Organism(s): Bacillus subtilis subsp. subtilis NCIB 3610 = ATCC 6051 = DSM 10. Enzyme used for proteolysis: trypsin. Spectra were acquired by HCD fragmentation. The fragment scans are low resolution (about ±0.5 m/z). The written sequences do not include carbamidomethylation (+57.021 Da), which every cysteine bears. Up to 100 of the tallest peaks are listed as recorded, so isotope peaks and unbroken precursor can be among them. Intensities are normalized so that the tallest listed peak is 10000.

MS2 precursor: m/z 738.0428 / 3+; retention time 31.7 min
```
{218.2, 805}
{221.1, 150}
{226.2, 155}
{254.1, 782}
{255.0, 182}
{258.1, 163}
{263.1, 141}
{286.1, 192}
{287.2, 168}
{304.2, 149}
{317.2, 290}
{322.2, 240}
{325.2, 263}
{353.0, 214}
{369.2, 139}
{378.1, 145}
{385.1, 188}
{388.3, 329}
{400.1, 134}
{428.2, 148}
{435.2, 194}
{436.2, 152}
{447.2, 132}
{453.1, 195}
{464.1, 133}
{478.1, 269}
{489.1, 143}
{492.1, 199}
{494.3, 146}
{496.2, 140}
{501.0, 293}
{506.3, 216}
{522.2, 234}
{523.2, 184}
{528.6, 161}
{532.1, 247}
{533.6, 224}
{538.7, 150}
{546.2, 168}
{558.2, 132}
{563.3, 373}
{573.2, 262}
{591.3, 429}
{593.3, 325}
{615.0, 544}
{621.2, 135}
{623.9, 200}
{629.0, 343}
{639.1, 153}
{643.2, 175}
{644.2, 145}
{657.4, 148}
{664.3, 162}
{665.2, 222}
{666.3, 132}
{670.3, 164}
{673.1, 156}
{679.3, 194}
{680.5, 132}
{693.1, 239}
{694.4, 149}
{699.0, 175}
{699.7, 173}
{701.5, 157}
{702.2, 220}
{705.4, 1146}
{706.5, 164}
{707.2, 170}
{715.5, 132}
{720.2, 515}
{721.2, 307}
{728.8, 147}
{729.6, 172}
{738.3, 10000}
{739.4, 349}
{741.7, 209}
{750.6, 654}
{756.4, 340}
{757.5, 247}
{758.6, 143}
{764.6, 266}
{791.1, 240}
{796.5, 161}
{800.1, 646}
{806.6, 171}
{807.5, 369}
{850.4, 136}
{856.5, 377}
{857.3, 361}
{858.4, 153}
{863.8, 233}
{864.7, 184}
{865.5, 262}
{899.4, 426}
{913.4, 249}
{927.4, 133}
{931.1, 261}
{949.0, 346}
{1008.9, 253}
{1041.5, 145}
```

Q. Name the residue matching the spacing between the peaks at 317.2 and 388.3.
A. The residue mass of alanine (A) is 71.0, which matches the gap of 71.1.

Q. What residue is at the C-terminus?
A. K (lysine).

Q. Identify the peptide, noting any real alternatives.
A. VPGVMHACGHDGHTAALLAVAK (0.99)

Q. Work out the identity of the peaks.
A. 218.2 (y2+), 254.1 (b3+), 317.2 (y3+), 388.3 (y4+), 621.2 (b6+), 705.4 (y21+++), 728.8 (b14++), 756.4 (y8+), 796.5 (y16++), 800.1 (b16++), 856.5 (b17++)

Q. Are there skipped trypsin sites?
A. No.

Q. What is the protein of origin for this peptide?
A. Putative amidohydrolase YhaA (yhaA, O07598), residues 101 to 122.

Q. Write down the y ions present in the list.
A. y2, y3, y4, y8, y16 and y21.

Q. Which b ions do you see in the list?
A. b3, b6, b14, b16 and b17.